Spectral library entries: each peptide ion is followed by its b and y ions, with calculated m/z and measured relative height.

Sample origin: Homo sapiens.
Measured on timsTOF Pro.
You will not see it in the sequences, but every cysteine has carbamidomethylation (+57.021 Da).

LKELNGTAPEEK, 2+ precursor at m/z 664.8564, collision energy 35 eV
502.25=100 (y4)
405.20=62 (y3)
731.36=53 (y7)
1087.53=53 (y10)
845.40=41 (y8)
242.19=36 (b2)
573.29=34 (y5)
371.23=30 (b3)
598.36=30 (b5)
674.34=23 (y6)
827.46=21 (b8)
1182.60=20 (b11)
276.16=19 (y2)
484.31=17 (b4)
958.48=14 (y9)

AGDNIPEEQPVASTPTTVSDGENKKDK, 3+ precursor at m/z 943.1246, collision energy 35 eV
1179.08=100 (y22++)
471.22=86 (b5)
1001.51=35 (y19++)
1066.03=27 (y20++)
954.42=20 (b9)
937.48=19 (y18++)
709.86=16 (y13++)
1020.50=15 (y9)
358.14=14 (b4)
518.33=14 (y4)
803.90=12 (y15++)
933.46=11 (y8)
818.44=6 (y7)
568.27=5 (b6)

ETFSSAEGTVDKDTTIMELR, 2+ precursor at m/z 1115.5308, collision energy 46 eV
1106.59=100 (y9)
1221.61=100 (y10)
752.31=86 (b7)
552.23=82 (b5)
863.47=79 (y7)
1124.47=79 (b11)
548.29=71 (y4)
978.49=46 (y8)
1468.64=39 (b14)

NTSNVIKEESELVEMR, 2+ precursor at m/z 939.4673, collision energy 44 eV
534.27=100 (y4)
647.35=96 (y5)
516.24=89 (b5)
992.47=82 (y8)
629.33=74 (b6)
306.16=67 (y2)
435.20=61 (y3)
886.46=56 (b8)
417.17=49 (b4)
1121.51=47 (y9)
863.43=46 (y7)
1249.61=42 (y10)

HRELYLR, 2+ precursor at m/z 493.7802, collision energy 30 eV
536.29=100 (b4)
423.21=40 (b3)
564.35=38 (y4)
699.36=36 (b5)
451.27=32 (y3)
294.17=27 (b2)
693.39=26 (y5)
812.44=12 (b6)